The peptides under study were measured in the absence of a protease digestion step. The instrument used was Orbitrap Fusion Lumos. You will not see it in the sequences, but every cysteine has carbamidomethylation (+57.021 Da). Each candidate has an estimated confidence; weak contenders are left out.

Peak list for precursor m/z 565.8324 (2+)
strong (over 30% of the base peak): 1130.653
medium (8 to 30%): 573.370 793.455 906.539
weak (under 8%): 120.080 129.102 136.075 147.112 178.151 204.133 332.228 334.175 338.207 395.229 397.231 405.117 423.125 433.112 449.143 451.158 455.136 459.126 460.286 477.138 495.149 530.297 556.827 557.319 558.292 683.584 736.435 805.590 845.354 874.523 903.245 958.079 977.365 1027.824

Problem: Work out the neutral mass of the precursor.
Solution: 1129.650 Da. Working: subtract the proton mass 1.00728 from the m/z, then multiply by 2.

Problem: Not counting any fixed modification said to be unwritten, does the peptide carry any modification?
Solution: Reportable modification: yes; cyclisation to pyroglutamate on the N-terminus.

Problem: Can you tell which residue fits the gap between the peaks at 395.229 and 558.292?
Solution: The peaks are 163.063 apart, matching tyrosine (Y) with residue mass 163.063.

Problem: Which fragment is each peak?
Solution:
m/z 147.112: y1+ +K
m/z 204.133: y2+ +G
m/z 332.228: y3+ +K
m/z 460.286: y4+ +Q
m/z 573.370: y5+ +L
m/z 736.435: y6+ +Y
m/z 793.455: y7+ +G
m/z 397.231: y7++
m/z 906.539: y8+ +L
m/z 338.207: b3+ +[Gln->pyro-Glu]-QLL
m/z 395.229: b4+ +G
m/z 558.292: b5+ +Y
m/z 129.102: y1-H2O+
m/z 530.297: a5+
m/z 556.827: precursor-H2O++
m/z 557.319: precursor-NH3++
m/z 1130.653: precursor+
m/z 334.175: int. LGY
m/z 136.075: immonium Y

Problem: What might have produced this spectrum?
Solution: [Gln->pyro-Glu]-QLLGYLQKGK - confident, 99%

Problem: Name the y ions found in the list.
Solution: y1, y2, y3, y4, y5, y6, y7 and y8.